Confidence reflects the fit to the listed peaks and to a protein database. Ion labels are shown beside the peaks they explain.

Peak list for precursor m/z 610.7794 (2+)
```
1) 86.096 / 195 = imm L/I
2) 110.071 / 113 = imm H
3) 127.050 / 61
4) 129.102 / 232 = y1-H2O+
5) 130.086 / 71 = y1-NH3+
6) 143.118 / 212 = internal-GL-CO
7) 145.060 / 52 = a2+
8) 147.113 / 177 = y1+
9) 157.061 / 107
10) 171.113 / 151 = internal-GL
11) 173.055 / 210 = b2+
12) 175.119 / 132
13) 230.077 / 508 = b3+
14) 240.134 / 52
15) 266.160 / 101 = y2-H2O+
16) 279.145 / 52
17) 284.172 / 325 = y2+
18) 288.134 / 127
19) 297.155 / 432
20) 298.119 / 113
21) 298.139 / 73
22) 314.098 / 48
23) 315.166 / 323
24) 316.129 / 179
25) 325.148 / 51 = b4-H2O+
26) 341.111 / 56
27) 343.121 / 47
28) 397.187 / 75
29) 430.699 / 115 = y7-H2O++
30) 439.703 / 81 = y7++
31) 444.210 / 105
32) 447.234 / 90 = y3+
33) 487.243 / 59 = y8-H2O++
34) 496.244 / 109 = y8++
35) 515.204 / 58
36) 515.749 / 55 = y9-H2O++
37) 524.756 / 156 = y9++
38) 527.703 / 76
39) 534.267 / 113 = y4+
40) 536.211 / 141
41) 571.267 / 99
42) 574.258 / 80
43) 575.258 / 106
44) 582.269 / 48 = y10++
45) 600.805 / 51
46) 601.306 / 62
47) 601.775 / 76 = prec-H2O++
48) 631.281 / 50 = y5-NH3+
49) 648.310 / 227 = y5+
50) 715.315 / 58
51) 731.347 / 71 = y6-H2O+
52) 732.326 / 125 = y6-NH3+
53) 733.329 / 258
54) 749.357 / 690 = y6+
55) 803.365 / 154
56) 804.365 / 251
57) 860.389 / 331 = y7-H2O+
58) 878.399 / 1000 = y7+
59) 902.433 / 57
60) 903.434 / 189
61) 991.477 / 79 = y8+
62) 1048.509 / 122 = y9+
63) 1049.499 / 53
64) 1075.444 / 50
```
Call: GDGLETNSYHK
Probability correct: 99%
Modified residues: none; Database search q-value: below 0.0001

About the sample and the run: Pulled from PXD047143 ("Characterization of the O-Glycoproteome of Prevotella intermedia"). Sample species: Prevotella intermedia ATCC 25611 = DSM 20706. Conditions of this sample: strain: ATCC 25611. Protease for the digest: trypsin. Data acquired on Orbitrap Fusion Lumos.